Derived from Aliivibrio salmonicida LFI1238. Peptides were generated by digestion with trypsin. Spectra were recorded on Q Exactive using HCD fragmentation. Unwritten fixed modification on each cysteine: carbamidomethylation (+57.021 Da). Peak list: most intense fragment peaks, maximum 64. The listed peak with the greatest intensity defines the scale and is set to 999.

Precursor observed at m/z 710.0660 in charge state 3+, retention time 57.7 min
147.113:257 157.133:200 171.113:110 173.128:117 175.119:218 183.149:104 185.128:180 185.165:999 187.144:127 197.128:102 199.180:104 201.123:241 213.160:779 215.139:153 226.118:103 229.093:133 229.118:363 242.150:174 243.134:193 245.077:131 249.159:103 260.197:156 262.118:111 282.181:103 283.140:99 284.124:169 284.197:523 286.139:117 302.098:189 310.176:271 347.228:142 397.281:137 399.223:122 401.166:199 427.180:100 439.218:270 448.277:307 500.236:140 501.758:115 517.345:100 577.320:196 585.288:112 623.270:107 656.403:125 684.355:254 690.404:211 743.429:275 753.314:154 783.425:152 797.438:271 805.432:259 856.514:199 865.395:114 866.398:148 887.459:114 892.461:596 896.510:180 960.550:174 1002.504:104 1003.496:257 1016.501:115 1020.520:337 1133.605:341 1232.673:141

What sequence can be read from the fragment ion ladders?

For precursor m/z 710.0660 and charge 3+: neutral mass 2127.176 Da.

y series from the C-terminal end, starting value H2O + H+ (19.018):
y1 147.113: +128.095 = K
y2 260.197: +113.084 = L/I
y3 347.228: +87.031 = S
y4 448.277: +101.049 = T
y5 577.320: +129.043 = E
y6 690.404: +113.084 = L/I
y7 805.432: +115.028 = D
y8 892.461: +87.029 = S
y9 1020.520: +128.059 = Q
y10 1133.605: +113.085 = L/I
y11 1232.673: +99.068 = V
Taking the last y ion from MH+ leaves 895.51 = residues not identified by this step

b ions: N-terminus first, starting mass one proton (1.007):
b2 213.160: +212.153 = a gap, perhaps L/I + V
b3 284.197: +71.037 = A
b4 397.281: +113.084 = L/I
b? 797.438: +400.157 = residues not identified by this step
b? 896.510: +99.072 = V

From these steps alone: [212.153 Da]AL[400.157 Da]VVLQSDLETSLK. L stands for leucine or isoleucine, which have the same mass.

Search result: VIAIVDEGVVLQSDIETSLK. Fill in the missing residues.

Gap 212.153 -> VI (212.152)
Gap 400.157 -> VDEG (400.159)
Whole peptide: calculated 2127.167 Da, measured 2127.176.

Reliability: very strong, 99%
Labelled peaks: 147.113 = y1, 157.133 = int. IA-28, 173.128 = int. SL-28, 185.128 = int. IA, 185.165 = a2, 201.123 = int. SL, 213.160 = b2, 215.139 = int. IE-28, 229.118 = int. DI, 242.150 = int. LQ, 243.134 = int. IE, 245.077 = int. DE, 260.197 = y2, 284.197 = b3, 286.139 = int. EGV, 302.098 = int. DEG, 347.228 = y3, 397.281 = b4, 399.223 = int. AIVD, 401.166 = int. VDEG, 448.277 = y4, 501.758 = y9-18(2+), 577.320 = y5, 690.404 = y6, 797.438 = b8, 805.432 = y7, 892.461 = y8, 896.510 = b9, 1002.504 = y9-18, 1003.496 = y9-17, 1020.520 = y9, 1133.605 = y10, 1232.673 = y11